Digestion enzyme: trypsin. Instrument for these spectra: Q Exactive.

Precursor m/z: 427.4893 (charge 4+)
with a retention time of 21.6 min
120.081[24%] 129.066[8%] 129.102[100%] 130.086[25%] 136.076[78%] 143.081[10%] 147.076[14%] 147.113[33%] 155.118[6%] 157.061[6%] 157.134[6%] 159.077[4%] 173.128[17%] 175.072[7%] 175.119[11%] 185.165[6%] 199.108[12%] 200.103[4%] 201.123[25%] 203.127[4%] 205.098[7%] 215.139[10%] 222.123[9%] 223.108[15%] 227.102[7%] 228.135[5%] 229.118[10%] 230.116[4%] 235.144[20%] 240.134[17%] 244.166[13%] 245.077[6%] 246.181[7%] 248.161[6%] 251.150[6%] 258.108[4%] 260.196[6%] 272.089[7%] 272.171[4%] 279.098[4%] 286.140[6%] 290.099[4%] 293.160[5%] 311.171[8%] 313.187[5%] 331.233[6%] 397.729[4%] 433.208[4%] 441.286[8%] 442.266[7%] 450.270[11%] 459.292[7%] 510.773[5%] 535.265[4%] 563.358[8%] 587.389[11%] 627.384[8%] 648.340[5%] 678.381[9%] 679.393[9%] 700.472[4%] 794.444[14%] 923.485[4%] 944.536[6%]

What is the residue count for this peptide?
It contains 15 residues.

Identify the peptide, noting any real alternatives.
1) IEKAASYDEIKQAIK (confident)

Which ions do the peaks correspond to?
129.102 [y1-H2O]; 130.086 [y1-NH3]; 136.076 [immonium Y]; 147.113 [y1]; 215.139 [a2]; 230.116 [internal AAS]; 260.196 [y2]; 313.187 [internal QAI]; 331.233 [y3]; 442.266 [b4]; 459.292 [y4]; 587.389 [y5]; 700.472 [y6]; 944.536 [y8]

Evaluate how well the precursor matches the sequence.
The calculated value is m/z 427.4885, and the resulting error is +1.8 ppm.

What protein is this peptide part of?
Glyceraldehyde-3-phosphate dehydrogenase (AA0117_g4733, A0A4Q4NLH0, Alternaria alternata), residues 287 to 301 (shared; other genes: 1).

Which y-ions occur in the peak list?
y1, y2, y3, y4, y5, y6 and y8.